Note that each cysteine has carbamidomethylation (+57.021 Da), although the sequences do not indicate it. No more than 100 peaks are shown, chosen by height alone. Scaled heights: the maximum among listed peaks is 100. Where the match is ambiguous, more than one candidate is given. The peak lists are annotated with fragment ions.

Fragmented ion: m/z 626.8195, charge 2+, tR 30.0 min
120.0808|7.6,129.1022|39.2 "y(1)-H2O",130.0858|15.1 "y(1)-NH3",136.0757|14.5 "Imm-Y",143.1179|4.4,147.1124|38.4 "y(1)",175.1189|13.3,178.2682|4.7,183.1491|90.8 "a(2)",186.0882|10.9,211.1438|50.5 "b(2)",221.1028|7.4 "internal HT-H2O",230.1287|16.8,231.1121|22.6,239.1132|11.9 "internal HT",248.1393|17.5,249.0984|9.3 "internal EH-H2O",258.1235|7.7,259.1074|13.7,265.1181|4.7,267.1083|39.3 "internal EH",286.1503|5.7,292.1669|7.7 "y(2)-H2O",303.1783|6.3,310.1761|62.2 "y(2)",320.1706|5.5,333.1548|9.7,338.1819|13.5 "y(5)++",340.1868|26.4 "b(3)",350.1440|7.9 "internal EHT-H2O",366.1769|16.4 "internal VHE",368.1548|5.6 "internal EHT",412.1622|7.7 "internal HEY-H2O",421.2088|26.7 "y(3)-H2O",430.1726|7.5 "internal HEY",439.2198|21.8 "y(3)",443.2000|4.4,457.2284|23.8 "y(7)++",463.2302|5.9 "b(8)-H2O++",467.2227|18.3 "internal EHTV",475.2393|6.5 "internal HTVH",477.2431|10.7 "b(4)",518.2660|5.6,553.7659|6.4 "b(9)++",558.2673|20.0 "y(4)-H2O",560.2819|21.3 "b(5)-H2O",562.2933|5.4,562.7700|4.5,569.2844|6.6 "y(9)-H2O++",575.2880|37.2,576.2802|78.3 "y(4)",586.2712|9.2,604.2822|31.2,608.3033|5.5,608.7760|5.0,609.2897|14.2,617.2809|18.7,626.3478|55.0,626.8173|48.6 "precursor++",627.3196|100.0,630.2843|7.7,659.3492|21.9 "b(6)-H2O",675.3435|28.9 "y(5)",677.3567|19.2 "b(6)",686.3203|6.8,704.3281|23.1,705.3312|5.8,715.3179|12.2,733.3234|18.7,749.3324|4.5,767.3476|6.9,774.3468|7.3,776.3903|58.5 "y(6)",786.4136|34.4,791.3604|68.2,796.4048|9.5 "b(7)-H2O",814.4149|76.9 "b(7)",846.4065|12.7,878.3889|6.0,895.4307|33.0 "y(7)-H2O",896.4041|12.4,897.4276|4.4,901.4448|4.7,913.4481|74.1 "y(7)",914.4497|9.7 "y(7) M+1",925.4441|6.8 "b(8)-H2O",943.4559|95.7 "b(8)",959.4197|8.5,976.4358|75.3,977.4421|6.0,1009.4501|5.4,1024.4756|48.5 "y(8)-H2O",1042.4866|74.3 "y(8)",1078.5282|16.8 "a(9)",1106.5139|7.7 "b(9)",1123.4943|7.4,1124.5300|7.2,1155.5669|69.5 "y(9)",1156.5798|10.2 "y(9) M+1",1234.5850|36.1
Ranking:
  PLEHTVHEYK (0.99)
Modified residues: none
Elemental formula: C57H85N15O17
Precursor mass error: -0.3 ppm
Matched intensity: 63%
Backbone bonds with an ion: 9 of 9

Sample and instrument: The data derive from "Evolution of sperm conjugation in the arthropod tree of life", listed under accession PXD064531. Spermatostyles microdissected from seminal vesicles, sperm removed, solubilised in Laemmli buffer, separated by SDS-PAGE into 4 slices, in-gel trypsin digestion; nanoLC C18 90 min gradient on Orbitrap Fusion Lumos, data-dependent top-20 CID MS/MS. Recorded for this sample: organism: Cuerna striata; material: spermatostyles (pooled from several males); extract: SDS-PAGE gel slice, in-gel tryptic digest; fraction: gel slice 3. Proteolysis: trypsin. The peptides were measured on Orbitrap Fusion Lumos.